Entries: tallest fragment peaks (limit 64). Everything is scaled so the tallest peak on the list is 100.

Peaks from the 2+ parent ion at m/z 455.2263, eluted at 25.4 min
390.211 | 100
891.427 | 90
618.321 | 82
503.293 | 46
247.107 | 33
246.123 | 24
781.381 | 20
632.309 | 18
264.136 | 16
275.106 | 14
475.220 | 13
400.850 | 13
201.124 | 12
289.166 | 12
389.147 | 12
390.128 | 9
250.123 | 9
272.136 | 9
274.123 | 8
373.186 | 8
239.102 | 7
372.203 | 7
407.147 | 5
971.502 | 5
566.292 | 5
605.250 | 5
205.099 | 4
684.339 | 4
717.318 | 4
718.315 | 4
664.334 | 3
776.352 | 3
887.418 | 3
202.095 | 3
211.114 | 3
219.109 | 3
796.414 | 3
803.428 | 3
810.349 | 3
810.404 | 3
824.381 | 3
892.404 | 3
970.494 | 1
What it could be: {"QYDITNR": 0.99}
Mods: none
Molecular formula: C38H60N12O14
Monoisotopic mass: 908.4352 Da
Share of listed intensity explained: 56%
Backbone bonds with an ion: 5 of 6
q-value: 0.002
Observed mass: 908.438 Da
Annotation:
  264.136 a2
  272.136 y2-NH3
  274.123 b2-H2O
  275.106 b2-NH3
  289.166 y2
  372.203 y3-H2O
  373.186 y3-NH3
  389.147 b3-H2O
  390.128 b3-NH3
  390.211 y3
  503.293 y4
  618.321 y5
  717.318 b6-H2O
  718.315 b6-NH3
  781.381 y6

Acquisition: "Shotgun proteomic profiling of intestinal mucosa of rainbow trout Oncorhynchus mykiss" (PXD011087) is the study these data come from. The biological source of the sample is Oncorhynchus mykiss. Protease for the digest: trypsin. Run on TripleTOF 5600.